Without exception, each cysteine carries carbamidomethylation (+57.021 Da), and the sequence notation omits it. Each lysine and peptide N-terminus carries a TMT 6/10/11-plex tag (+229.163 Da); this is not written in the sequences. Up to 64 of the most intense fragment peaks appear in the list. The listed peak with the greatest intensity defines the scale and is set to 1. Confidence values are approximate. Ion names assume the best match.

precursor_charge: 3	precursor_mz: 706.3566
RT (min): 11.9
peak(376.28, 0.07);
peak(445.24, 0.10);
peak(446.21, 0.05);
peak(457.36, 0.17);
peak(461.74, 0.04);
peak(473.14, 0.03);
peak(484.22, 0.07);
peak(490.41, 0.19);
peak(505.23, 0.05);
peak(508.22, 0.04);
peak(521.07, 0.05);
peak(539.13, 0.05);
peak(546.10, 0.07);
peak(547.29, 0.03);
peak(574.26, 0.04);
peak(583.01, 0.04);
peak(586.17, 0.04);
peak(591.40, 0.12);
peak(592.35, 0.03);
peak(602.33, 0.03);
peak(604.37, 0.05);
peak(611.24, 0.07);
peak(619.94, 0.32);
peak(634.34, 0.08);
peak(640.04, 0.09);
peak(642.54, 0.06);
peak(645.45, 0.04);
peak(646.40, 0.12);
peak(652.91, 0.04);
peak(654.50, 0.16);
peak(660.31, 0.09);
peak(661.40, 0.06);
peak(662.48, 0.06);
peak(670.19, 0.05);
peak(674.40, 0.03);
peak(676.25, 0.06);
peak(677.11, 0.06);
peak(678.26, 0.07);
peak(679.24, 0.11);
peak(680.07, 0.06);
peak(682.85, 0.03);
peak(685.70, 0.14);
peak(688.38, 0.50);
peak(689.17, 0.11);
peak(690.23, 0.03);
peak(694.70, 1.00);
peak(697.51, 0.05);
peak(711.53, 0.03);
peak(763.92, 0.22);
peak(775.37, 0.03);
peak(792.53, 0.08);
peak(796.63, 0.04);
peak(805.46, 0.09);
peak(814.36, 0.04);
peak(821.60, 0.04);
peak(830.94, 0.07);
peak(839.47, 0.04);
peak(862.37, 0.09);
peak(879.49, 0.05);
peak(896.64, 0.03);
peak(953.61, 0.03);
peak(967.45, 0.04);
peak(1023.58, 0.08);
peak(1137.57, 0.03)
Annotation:
  619.94 b9^2
  490.41 y2
  654.50 b10-H2O^2
  591.40 y3
  640.04 y10-H2O^2
  805.46 b13-H2O^2
  1023.58 b7
  792.53 y5
  376.28 y1
  505.23 b2
  879.49 y6
  821.60 b5
  1137.57 b8
Peptide: M[Oxidation]QSTQTTNTSNSTNK
How sure: 99%
Mods: oxidation on M1; Chemical formula: C78[13C]8H147N23[15N]2O34S; Error: +0.4 ppm; Matched intensity: 23%; Backbone bonds with an ion: 9 of 14; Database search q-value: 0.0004; From protein: Terminal nucleotidyltransferase 4B (TENT4B, Q8NDF8); Position in protein: 498-512; Species: Homo sapiens; Measured neutral mass: 2116.048 Da; Residues whose order the peaks leave open: M1-Q2, S3-Q5, N11-S12

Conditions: The specimen is from Homo sapiens. Recorded for this sample: run type: fraction series; strain: Jurkat; material: cells; health: T-cell acute lymphoblastic leukemia cell line; time: 4 hours; tmt channels: vehicle (DMSO) x3, ALV1 1 µM, ALV2 1 µM; fraction: 12. Proteolysis was carried out with trypsin. The mass spectrometer used was Orbitrap Fusion Lumos, with CID as the fragmentation method. The fragment scans are low resolution (about ±0.5 m/z).